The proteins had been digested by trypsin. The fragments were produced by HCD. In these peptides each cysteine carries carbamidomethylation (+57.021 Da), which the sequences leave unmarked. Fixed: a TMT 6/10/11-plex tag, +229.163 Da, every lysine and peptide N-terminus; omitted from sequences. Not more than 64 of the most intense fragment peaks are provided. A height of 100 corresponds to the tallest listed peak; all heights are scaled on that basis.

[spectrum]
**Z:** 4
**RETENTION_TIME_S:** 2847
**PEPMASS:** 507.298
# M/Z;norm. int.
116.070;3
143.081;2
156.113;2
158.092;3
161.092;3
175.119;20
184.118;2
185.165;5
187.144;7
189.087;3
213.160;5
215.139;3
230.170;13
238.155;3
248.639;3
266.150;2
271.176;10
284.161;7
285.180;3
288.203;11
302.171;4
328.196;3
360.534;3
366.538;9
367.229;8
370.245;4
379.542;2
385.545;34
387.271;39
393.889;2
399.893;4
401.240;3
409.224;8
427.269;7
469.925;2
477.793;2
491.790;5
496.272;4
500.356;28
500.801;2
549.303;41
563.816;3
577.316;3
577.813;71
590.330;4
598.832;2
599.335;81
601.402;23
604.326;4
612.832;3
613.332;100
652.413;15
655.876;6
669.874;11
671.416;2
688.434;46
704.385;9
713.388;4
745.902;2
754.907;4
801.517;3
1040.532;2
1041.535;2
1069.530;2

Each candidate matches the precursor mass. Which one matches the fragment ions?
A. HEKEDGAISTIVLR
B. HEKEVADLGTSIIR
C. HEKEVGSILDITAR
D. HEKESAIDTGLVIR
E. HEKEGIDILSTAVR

Chosen: A (HEKEDGAISTIVLR). The number of matched b and y ions is 23 for A, 10 for B, 10 for C, 12 for D and 9 for E.

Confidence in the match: firm
Matched peaks: 158.092 [y1-NH3+] | 161.092 [int. ST-CO] | 175.119 [y1+] | 184.118 [b1++] | 185.165 [int. IV-CO] | 187.144 [int. TI-CO] | 189.087 [int. ST] | 213.160 [int. IV] | 215.139 [int. TI] | 230.170 [whole tag] | 248.639 [b2++] | 271.176 [y2-NH3+] | 284.161 [int. IST-H2O] | 285.180 [b3+++] | 288.203 [y2+] | 302.171 [int. IST] | 328.196 [b4+++] | 366.538 [b5+++] | 367.229 [b1+] | 370.245 [y3-NH3+] | 385.545 [b6+++] | 387.271 [y3+] | 401.240 [int. STIV] | 409.224 [b7+++] | 427.269 [b3++] | 491.790 [b4++] | 496.272 [b2+] | 500.356 [y4+] | 549.303 [b5++] | 577.813 [b6++] | 601.402 [y5+] | 604.326 [b7-H2O++] | 613.332 [b7++] | 669.874 [b8++] | 688.434 [y6+] | 704.385 [b9-H2O++] | 713.388 [b9++] | 754.907 [b10-H2O++] | 801.517 [y7+]